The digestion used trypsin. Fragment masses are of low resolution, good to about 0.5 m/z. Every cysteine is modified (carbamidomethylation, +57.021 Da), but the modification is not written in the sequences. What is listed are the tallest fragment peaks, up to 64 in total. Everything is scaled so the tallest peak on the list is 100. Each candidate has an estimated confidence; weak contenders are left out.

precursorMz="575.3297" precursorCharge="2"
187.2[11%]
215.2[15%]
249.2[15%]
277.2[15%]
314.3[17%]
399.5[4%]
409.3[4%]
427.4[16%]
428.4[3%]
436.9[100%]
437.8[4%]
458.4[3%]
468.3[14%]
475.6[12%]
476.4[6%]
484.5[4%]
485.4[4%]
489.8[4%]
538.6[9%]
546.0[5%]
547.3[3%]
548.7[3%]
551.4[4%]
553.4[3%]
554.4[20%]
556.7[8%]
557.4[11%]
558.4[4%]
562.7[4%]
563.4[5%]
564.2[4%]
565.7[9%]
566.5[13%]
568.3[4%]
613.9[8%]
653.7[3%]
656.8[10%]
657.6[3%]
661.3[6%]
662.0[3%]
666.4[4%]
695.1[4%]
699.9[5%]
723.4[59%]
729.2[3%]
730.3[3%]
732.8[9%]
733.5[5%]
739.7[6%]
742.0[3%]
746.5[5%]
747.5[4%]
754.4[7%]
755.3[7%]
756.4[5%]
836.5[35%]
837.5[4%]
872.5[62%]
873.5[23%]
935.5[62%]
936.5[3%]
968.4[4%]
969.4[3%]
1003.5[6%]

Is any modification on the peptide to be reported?
No reportable modification.

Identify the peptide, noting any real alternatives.
1. TIVLGDYIQK (confidence 99%)

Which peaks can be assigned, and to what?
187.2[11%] a2
215.2[15%] b2
249.2[15%] n/a
277.2[15%] n/a
314.3[17%] b3
399.5[4%] n/a
409.3[4%] b4-H2O
427.4[16%] b4
428.4[3%] b4 iso1
436.9[100%] n/a
437.8[4%] n/a
458.4[3%] n/a
468.3[14%] y8^2+
475.6[12%] n/a
476.4[6%] n/a
484.5[4%] b5
485.4[4%] n/a
489.8[4%] n/a
538.6[9%] n/a
546.0[5%] n/a
547.3[3%] n/a
548.7[3%] n/a
551.4[4%] y4
553.4[3%] n/a
554.4[20%] n/a
556.7[8%] n/a
557.4[11%] n/a
558.4[4%] n/a
562.7[4%] n/a
563.4[5%] n/a
564.2[4%] n/a
565.7[9%] n/a
566.5[13%] precursor-H2O^2+
568.3[4%] n/a
613.9[8%] n/a
653.7[3%] n/a
656.8[10%] n/a
657.6[3%] n/a
661.3[6%] n/a
662.0[3%] n/a
666.4[4%] y5
695.1[4%] n/a
699.9[5%] n/a
723.4[59%] y6
729.2[3%] n/a
730.3[3%] n/a
732.8[9%] n/a
733.5[5%] n/a
739.7[6%] n/a
742.0[3%] n/a
746.5[5%] n/a
747.5[4%] n/a
754.4[7%] n/a
755.3[7%] n/a
756.4[5%] n/a
836.5[35%] y7
837.5[4%] y7 iso1
872.5[62%] n/a
873.5[23%] n/a
935.5[62%] y8
936.5[3%] y8 iso1
968.4[4%] n/a
969.4[3%] n/a
1003.5[6%] b9

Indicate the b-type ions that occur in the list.
b2, b3, b4, b5 and b9.

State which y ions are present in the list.
y4, y5, y6, y7 and y8.